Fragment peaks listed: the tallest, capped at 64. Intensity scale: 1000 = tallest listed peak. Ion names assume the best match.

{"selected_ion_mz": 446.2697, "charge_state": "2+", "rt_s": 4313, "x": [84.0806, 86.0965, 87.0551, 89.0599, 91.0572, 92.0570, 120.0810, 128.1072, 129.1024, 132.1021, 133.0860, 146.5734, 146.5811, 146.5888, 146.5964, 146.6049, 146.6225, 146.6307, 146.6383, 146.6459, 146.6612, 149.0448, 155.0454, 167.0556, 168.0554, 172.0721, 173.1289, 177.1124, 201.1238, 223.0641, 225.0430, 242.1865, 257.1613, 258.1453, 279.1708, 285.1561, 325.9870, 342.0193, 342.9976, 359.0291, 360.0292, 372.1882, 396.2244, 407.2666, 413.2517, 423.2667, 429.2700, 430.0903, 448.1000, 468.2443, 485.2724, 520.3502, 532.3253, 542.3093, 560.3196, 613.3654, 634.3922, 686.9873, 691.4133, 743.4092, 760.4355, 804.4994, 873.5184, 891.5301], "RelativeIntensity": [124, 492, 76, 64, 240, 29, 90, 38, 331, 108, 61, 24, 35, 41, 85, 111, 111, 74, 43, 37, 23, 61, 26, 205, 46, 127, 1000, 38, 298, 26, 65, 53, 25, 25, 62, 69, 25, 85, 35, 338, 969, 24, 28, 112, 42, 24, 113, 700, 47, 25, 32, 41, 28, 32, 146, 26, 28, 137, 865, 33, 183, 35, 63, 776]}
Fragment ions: 132.1021 [y1 +I] | 279.1708 [y2 +F] | 407.2666 [y3 +K] | 520.3502 [y4 +I] | 634.3922 [y5 +N] | 691.4133 [y6 +G] | 804.4994 [y7 +L] | 201.1238 [b2 +SL] | 258.1453 [b3 +G] | 372.1882 [b4 +N] | 485.2724 [b5 +I] | 613.3654 [b6 +K] | 760.4355 [b7 +F] | 468.2443 [b5-NH3] | 743.4092 [b7-NH3] | 173.1289 [a2] | 891.5301 [prec] | 285.1561 [LGN internal] | 413.2517 [GNIK internal] | 84.0806 [immonium K-NH3] | 86.0965 [immonium L/I] | 87.0551 [immonium N] | 120.0810 [immonium F]
Candidate: SLGNIKFI - moderate, 65% / SIGNIKFI - very low, 35%
The sequence fits with Ile and with Leu.

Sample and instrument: The sample derives from Homo sapiens. The sample: run type: fraction series; strain: SK-N-MC expressing HLA-A*02:01; material: cells; health: Ewing sarcoma; treatment: untreated; extract: HLA class I peptides (bb7.2 immunoprecipitation); fraction: 7. Protease treatment was omitted before the peptides were measured. Acquisition instrument: Orbitrap Fusion.